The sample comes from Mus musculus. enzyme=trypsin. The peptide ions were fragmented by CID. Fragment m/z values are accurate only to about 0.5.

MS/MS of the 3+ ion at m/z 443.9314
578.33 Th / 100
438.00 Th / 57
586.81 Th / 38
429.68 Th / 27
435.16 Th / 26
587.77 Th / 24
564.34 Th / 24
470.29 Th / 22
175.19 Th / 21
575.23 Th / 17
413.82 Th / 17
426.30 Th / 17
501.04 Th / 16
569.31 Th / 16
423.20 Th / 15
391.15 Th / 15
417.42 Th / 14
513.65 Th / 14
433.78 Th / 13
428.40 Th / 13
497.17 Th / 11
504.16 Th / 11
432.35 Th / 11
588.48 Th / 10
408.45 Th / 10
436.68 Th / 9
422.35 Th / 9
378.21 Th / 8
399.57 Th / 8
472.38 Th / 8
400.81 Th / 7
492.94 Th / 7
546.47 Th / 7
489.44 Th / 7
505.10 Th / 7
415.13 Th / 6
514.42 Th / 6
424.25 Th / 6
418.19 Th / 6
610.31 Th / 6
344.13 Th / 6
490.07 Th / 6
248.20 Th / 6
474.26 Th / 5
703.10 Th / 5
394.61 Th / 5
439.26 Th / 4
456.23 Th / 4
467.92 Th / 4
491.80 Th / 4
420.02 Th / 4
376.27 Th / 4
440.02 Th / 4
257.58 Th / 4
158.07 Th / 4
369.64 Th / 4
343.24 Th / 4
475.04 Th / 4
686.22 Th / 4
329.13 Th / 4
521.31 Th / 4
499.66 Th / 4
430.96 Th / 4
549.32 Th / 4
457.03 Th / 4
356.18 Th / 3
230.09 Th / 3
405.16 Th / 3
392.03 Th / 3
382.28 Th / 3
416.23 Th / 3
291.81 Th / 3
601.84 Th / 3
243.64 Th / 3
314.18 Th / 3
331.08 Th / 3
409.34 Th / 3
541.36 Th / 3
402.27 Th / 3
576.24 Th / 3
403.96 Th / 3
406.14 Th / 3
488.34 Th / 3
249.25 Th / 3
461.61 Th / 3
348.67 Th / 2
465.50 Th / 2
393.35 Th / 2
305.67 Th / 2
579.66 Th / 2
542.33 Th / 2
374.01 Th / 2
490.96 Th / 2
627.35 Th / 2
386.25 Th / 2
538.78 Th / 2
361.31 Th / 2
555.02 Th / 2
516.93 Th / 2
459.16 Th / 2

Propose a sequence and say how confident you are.
[+229.1629]-RQLQAISER - 99%

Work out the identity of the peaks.
578.33 [b8^2] | 438.00 [parent-H2O^3] | 470.29 [b6^2] | 175.19 [y1] | 575.23 [y5] | 413.82 [b5^2] | 569.31 [b8-H2O^2] | 391.15 [y3] | 513.65 [b7^2] | 497.17 [b2-NH3] | 504.16 [y4] | 378.21 [b4^2] | 392.03 [y3 isotope] | 576.24 [y5 isotope] | 627.35 [b3] | 386.25 [b1]

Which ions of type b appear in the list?
b1, b3, b4, b5, b6, b7 and b8.

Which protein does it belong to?
WASH complex subunit 1 (Washc1, Q8VDD8), residues 60 to 68.

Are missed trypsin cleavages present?
The chain stayed uncut after R1, which makes 1.